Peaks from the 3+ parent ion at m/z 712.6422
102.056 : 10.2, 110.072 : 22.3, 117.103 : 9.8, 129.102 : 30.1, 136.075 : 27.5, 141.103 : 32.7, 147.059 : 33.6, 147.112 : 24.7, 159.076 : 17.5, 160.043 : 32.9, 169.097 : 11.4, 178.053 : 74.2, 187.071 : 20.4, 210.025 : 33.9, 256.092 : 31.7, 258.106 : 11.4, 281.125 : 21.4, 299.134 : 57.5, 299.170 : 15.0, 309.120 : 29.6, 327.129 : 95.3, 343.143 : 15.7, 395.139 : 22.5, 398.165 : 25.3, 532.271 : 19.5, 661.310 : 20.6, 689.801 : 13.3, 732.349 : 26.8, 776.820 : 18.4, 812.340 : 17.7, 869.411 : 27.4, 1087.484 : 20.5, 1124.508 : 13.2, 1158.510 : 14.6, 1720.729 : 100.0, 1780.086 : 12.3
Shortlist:
#1 EGSAAPAC[+71.0371]GYASMHAEQQEK (confidence 0.90)
Modified residues: propionamide on C8
Theoretical neutral mass: 2134.9048 Da
Precursor error: -0.0 ppm
Matched intensity: 67%
Cleavages seen: 12 of 19
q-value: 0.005
Measured neutral mass: 2134.905 Da
Labelled peaks: y1 147.112; y4 532.271; y5 661.310; y6 732.349; y7 869.411; y9 1087.484; y10 1158.510; y12++ 689.801; y13++ 776.820; y14++ 812.340; y15 1720.729; b2 187.071; y1-H2O 129.102; b3-H2O 256.092; b4-H2O 327.129; b5-H2O 398.165; a1 102.056; a2 159.076; int AP-CO 141.103; int AP 169.097; int EQ 258.106; int PAC[+71.0371] 343.143; int C[+71.0371]GY 395.139; imm(H) 110.072; imm(Y) 136.075

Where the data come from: Peptides were produced with trypsin as the protease. The peptides were measured on Orbitrap Fusion. Multiply charged fragments may be listed at their singly charged m/z, since the data were charge-deconvoluted.